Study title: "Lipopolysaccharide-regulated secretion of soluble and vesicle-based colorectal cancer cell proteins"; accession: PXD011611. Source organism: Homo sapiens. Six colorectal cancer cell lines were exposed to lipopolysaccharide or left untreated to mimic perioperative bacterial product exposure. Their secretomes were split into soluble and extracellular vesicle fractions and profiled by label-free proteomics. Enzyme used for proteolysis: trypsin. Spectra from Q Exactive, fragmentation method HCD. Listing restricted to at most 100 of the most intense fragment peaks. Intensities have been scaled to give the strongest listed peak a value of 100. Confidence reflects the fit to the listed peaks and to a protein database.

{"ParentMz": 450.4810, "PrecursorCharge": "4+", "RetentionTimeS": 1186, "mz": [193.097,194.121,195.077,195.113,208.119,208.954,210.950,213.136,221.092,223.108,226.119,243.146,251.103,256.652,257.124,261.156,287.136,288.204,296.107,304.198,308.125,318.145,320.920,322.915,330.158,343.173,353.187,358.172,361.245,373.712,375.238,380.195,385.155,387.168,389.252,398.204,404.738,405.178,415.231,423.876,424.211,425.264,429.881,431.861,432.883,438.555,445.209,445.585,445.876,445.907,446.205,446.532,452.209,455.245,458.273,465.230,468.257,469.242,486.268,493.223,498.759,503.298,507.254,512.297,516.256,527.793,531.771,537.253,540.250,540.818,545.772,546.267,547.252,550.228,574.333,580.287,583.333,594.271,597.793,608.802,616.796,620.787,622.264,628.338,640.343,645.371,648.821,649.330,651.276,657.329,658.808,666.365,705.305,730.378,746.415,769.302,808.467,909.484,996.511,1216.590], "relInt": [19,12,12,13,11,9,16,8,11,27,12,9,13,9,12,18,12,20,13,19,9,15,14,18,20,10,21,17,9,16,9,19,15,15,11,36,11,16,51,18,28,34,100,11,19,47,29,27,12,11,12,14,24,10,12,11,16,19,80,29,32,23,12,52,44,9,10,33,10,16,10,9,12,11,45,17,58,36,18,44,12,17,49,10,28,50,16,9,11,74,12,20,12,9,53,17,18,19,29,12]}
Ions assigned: 261.156 is y2 +NK; 389.252 is y3 +K; 503.298 is y4 +N; 574.333 is y5 +A; 645.371 is y6 +A; 746.415 is y7 +T; 373.712 is y7^2+; 909.484 is y8 +Y; 455.245 is y8^2+; 996.511 is y9 +S; 498.759 is y9^2+; 580.287 is y10^2+ +Y; 1216.590 is y11 +G; 608.802 is y11^2+; 657.329 is y12^2+ +P; 438.555 is y12^3+; 415.231 is b4; 208.119 is b4^2+; 486.268 is b5 +A; 640.343 is b7 +PG; 648.821 is b13^2+; 243.146 is y2-H2O; 628.338 is y6-NH3; 398.204 is b4-NH3; 468.257 is b5-H2O; 469.242 is b5-NH3; 458.273 is a5; 226.119 is int(APG); 257.124 is int(GQA); 287.136 is int(TGQ); 308.125 is int(GYS); 318.145 is int(PGY); 358.172 is int(TGQA); 405.178 is int(PGYS)
Peptide: KTGQAPGYSYTAANKNK
Estimated confidence: 99%
PTMs: none
Bonds covered: 12 of 16
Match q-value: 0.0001
Protein: Cytochrome c (CYCS, P99999)
Location: 40-56
Organism: Homo sapiens
Measured neutral mass: 1797.895 Da
Residues whose order the peaks leave open: K1-Q4, N16-K17